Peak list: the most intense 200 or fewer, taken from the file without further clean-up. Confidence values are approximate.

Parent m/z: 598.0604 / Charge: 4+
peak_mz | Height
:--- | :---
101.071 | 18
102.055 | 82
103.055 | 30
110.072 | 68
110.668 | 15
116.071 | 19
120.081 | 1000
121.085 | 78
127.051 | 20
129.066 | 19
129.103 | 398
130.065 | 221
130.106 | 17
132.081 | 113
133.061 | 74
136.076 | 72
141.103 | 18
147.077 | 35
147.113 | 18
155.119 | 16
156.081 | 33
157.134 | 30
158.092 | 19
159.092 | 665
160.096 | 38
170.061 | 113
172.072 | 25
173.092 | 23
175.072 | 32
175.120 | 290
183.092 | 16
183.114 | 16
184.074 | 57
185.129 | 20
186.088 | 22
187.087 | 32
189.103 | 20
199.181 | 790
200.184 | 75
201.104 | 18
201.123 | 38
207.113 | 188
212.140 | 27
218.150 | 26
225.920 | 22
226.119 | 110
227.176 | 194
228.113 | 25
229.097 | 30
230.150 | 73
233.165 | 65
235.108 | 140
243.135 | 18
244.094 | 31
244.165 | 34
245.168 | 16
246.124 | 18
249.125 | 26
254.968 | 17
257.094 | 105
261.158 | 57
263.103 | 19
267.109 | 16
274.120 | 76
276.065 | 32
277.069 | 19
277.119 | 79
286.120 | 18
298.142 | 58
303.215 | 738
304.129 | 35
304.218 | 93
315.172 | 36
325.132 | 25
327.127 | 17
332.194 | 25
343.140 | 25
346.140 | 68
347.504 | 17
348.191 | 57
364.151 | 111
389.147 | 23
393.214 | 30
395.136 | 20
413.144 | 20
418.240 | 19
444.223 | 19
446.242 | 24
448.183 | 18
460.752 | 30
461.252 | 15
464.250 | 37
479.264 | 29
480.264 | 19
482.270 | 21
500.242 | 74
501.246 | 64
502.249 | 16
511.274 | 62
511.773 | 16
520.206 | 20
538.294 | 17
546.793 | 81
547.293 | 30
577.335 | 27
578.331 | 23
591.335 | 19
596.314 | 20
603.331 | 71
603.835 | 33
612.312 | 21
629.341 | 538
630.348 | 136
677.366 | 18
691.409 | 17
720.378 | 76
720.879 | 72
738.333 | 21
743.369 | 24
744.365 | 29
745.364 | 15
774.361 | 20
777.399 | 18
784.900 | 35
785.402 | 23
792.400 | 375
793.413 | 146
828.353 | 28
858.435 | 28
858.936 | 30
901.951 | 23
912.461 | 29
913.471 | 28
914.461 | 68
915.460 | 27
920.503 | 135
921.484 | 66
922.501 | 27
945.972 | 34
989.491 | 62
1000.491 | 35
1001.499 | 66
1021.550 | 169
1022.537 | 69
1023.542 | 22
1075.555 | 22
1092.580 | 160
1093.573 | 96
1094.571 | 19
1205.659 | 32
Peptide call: LIWSSSFESFLATKYPNDKR
Estimated confidence: 99%
Formula: C111H165N27O32
Error: +0.5 ppm
Matched intensity: 68%
Backbone bonds with an ion: 14 of 19
From protein: 2-oxoglutarate dehydrogenase, mitochondrial (tca-7, Q7SC30)
Residues: 424-443
Protein's organism: Neurospora crassa
Stretches of unproven order: W3-S5, S9-F10, P16-N17
Ions assigned:
mz,ion
102.055,imm. E
120.081,imm. F
121.085,imm. F isotope
136.076,imm. Y
147.077,int. SS-CO
157.134,int. LA-CO
158.092,y1-NH3
159.092,imm. W
160.096,imm. W isotope
173.092,int. AT
175.072,int. SS
175.120,y1
185.129,int. LA
199.181,a2
200.184,a2 isotope
207.113,int. SF-CO
212.140,int. TK-H2O
227.176,b2
230.150,int. TK
233.165,int. FL-CO
235.108,int. SF
246.124,int. WS-CO
249.125,int. FE-CO
261.158,int. FL
274.120,int. WS
277.119,int. FE
303.215,y2
304.218,y2 isotope
315.172,y5++
332.194,int. FLA
346.140,int. SFE-H2O
348.191,int. SFL
364.151,int. SFE
393.214,int. TKY
418.240,y3
448.183,int. WSSS
460.752,y7++
461.252,y7++ isotope
464.250,int. ATKY
482.270,b4-H2O
511.274,y8++
511.773,y8++ isotope
546.793,y9++
547.293,y9++ isotope
603.331,y10++
603.835,y10++ isotope
612.312,y5-NH3
629.341,y5
630.348,y5 isotope
720.378,y12++
720.879,y12++ isotope
784.900,y13++
785.402,y13++ isotope
792.400,y6
858.435,y14++
858.936,y14++ isotope
901.951,y15++
920.503,y7
1021.550,y8
1075.555,y9-NH3
1092.580,y9
1205.659,y10

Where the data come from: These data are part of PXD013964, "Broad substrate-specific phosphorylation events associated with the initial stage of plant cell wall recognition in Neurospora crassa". The sample was taken from Neurospora crassa. Conditions of this sample: strain: FGSC 2489; genotype: wild type; medium: Vogel's salts, pre-grown on 2% sucrose; treatment: D-xylose; dose: 2 mM; time: 2 minute. The digestion used trypsin. Analysis was carried out on Q Exactive.